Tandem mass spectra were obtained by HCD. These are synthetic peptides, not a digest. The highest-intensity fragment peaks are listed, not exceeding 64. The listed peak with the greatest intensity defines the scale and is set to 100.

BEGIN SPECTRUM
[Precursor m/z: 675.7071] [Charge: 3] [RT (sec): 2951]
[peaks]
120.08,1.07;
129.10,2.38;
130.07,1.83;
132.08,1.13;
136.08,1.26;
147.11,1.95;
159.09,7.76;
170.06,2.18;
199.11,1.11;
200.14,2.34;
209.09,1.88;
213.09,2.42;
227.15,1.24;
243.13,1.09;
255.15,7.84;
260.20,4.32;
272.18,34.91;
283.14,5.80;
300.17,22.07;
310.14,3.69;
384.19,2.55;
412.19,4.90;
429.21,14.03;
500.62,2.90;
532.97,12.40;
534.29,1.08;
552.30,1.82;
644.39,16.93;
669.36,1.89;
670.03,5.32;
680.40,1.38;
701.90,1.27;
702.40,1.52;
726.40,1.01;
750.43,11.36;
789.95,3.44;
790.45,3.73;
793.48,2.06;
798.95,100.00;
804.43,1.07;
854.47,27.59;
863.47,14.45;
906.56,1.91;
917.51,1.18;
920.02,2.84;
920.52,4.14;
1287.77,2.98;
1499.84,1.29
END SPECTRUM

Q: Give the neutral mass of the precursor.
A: Result 2024.099 Da; calc: (m/z − 1.00728) × 3.

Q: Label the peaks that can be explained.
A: y1-18 at 129.10, imm(Y) at 136.08, y1 at 147.11, imm(W) at 159.09, internal PD at 213.09, internal LE at 243.13, y2 at 260.20, a2 at 272.18, b2 at 300.17, internal PPD at 310.14, b3 at 429.21, y14(3+) at 532.97, y4-18 at 534.29, y4 at 552.30, y11(2+) at 644.39, precursor-17(3+) at 670.03, y5 at 680.40, y12(2+) at 701.90, y12(2+)+i at 702.40, y13(2+) at 750.43, y14-18(2+) at 789.95, y14-17(2+) at 790.45, y6 at 793.48, y14(2+) at 798.95, y15-18(2+) at 854.47, y15(2+) at 863.47, y7 at 906.56, y16(2+) at 920.02, y16(2+)+i at 920.52, y11 at 1287.77, y13 at 1499.84

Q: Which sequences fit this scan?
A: WLEPPDPNGLILKYEIK - 0.99